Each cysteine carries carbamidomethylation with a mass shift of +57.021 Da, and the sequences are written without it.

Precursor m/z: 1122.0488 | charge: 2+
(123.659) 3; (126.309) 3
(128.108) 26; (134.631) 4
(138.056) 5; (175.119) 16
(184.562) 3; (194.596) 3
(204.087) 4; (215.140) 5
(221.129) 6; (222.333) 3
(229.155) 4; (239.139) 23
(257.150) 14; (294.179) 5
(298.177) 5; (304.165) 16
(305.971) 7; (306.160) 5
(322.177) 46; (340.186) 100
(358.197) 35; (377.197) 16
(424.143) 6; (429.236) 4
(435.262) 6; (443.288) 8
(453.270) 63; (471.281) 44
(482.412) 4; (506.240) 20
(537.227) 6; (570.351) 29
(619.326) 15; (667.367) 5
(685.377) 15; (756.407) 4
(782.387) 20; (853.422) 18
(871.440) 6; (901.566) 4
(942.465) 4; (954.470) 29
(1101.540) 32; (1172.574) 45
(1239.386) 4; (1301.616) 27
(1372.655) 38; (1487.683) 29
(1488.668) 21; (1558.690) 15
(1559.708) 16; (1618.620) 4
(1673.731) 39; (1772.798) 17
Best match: [Acetyl]-LTTLVDADAEAFTAYLEAMR (confidence 90%)
Calculated monoisotopic mass: 2242.0828 Da
Precursor mass error: +0.1 ppm
Matched intensity: 79%
Bond coverage: 18 of 19
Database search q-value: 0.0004
From protein: Formimidoyltransferase-cyclodeaminase (FTCD, O95954)
Residues: 405-424
Species: Homo sapiens
Fragment matches: {"128.108": "a1", "175.119": "y1", "215.140": "TL internal", "229.155": "a2", "239.139": "b2-H2O", "257.150": "b2", "306.160": "y2", "340.186": "b3-H2O", "358.197": "b3", "377.197": "y3", "429.236": "TLVD internal", "443.288": "a4", "453.270": "b4-H2O", "471.281": "b4", "506.240": "y4", "570.351": "b5", "619.326": "y5", "667.367": "b6-H2O", "685.377": "b6", "756.407": "b7", "782.387": "y6", "853.422": "y7", "871.440": "b8", "942.465": "b9", "954.470": "y8", "1101.540": "y9", "1172.574": "y10", "1301.616": "y11", "1372.655": "y12", "1487.683": "y13", "1673.731": "y15", "1772.798": "y16"}

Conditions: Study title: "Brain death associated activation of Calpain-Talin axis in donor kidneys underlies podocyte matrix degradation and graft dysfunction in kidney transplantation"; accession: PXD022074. This one is from Homo sapiens. Conditions of this sample: run type: fraction series; material: kidney cortex biopsy, pooled; fraction: gel slice 12. Proteins were subjected to digestion with trypsin. What were the spectra measured on? Q Exactive HF.